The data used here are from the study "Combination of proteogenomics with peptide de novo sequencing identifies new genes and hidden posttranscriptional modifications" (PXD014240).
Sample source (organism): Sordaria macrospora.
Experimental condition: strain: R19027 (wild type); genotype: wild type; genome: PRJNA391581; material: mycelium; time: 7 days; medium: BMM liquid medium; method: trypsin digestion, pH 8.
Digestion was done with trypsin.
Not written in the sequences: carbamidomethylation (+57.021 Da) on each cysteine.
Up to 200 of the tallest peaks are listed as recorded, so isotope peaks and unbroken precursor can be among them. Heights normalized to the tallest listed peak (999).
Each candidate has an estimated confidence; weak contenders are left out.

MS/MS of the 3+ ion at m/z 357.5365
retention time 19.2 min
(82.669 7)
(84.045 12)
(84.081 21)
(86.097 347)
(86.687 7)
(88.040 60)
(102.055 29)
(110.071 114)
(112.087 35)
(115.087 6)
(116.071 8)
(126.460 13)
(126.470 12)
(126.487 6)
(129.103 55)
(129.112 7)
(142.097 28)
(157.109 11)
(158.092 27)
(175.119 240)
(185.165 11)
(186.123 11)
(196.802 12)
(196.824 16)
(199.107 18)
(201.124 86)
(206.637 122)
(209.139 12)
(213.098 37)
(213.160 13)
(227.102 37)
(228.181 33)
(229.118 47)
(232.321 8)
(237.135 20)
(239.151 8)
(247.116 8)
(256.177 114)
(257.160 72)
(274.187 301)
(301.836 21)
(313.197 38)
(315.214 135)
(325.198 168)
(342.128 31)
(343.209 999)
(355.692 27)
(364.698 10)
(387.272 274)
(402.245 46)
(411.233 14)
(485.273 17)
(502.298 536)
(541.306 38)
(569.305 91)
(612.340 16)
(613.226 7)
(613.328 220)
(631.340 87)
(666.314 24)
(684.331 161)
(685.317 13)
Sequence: RVSPEDIVR
Estimated confidence: 99%
Runners-up: none
Modified residues: none
Formula: C45H79N15O15
Calculated monoisotopic mass: 1069.5880 Da
Precursor mass error: -0.3 ppm
Bond coverage: 7 of 8
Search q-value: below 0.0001
Protein: Eukaryotic translation initiation factor 2 subunit alpha (SMACR_00938, A0A8S8ZPQ3)
Protein's organism: Sordaria macrospora
Neutral mass: 1069.588 Da
Residues whose order the peaks leave open: R1-V2
Fragment ions: 175.119 [y1], 274.187 [y2], 387.272 [y3], 502.298 [y4], 631.340 [y5], 364.698 [y6^2], 256.177 [b2], 343.209 [b3], 569.305 [b5], 684.331 [b6], 157.109 [y1-H2O], 158.092 [y1-NH3], 257.160 [y2-NH3], 485.273 [y4-NH3], 613.328 [y5-H2O], 355.692 [y6-H2O^2], 239.151 [b2-NH3], 325.198 [b3-H2O], 666.314 [b6-H2O], 129.112 [a1], 228.181 [a2], 315.214 [a3], 541.306 [a5], 185.165 [internal-IV-CO], 199.107 [internal-PE-CO], 201.124 [internal-DI-CO], 213.160 [internal-IV], 227.102 [internal-PE], 229.118 [internal-DI], 342.128 [internal-PED], 84.045 [imm E-H2O], 86.097 [imm L/I], 88.040 [imm D], 102.055 [imm E], 112.087 [imm R-NH3]